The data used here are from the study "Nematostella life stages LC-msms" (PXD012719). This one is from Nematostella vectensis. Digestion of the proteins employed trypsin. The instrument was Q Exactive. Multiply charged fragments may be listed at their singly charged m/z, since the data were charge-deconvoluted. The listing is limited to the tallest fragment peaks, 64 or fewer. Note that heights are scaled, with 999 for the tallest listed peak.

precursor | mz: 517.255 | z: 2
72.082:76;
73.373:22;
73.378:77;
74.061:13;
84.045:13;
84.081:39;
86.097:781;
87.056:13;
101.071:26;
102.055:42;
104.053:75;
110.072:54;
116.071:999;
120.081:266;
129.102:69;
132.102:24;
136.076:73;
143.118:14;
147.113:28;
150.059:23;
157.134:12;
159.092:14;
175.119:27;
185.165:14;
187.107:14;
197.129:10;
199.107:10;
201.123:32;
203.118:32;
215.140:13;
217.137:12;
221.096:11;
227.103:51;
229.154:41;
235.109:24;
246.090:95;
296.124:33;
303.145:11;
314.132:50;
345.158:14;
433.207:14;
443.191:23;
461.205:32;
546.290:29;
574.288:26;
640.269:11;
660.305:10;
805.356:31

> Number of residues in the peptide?
Length: 9 residues.

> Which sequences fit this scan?
MNVPESFLP
Conf.: high

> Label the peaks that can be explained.
72.082 is imm. V; 84.045 is imm. E-H2O; 86.097 is imm. L/I; 87.056 is imm. N; 102.055 is imm. E; 104.053 is imm. M; 116.071 is y1; 120.081 is imm. F; 197.129 is int(VP); 199.107 is int(PE-CO); 227.103 is int(PE); 229.154 is y2; 235.109 is int(SF); 246.090 is b2; 296.124 is int(PES-H2O); 314.132 is int(PES); 345.158 is b3; 461.205 is int(PESF); 574.288 is y5-H2O; 640.269 is b6-H2O; 805.356 is b7

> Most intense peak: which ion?
You are looking at y1 at m/z 116.071, which corresponds to the last residue (P), charge 1+.

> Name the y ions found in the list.
y1 and y2.

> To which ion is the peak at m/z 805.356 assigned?
The peak at m/z 805.356 is b7: the first 7 residues (MNVPESF), charge 1+.

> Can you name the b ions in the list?
b2, b3 and b7.